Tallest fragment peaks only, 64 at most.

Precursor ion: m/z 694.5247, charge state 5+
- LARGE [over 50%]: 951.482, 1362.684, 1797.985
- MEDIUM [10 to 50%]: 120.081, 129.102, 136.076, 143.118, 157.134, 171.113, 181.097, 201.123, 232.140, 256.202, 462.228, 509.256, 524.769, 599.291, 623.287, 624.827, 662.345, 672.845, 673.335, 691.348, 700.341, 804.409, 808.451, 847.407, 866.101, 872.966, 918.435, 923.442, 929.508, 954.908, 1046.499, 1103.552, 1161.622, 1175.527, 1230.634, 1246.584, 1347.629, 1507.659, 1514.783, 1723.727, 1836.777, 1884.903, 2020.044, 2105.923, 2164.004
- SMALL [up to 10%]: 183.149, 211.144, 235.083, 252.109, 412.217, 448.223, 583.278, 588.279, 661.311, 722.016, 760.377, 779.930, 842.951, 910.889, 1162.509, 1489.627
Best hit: NHERPAVFPLSNPTANSEC[+57.0215]TAEQAFTHTEGR (0.99)
Modifications: carbamidomethylation on C19
Monoisotopic mass: 3467.5913 Da
Mass error: -1.2 ppm
Matched intensity: 61%
Backbone bonds with an ion: 21 of 30
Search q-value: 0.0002
Order taken from the database: N1-H2, E3-V7, P13-T14, A15-N16, S17-E18, G30-R31
Fragment annotation:
ion	m/z
b8	951.482
b12	1362.684
b12-H2O++	672.845
y13	1507.659
b7	804.409
b11-H2O	1230.634
b10	1161.622
y7	847.407
y12	1347.629
y6	700.341
Imm-F	120.081
y4	462.228
y17++	954.908
y11	1246.584
y15	1723.727
y5	599.291
b11++	624.827
internal LS	201.123
y3++	181.097
b12-NH3++	673.335
y8	918.435
b9++	524.769
y2	232.140
y9	1046.499
internal AV	171.113
y10	1175.527
internal AV-CO	143.118
b2	252.109
internal PLSN	412.217
y13-H2O	1489.627
internal PL	211.144
internal PL-CO	183.149
y16-NH3++	910.889
b2-NH3	235.083
y10++	588.279

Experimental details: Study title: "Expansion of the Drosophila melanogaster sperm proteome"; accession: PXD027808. Source species: Drosophila melanogaster. The sample: strain: w1118; material: sperm from seminal vesicles; time: 7 days old; medium: cornmeal medium. The proteins were cleaved with trypsin. The spectra were recorded on Q Exactive.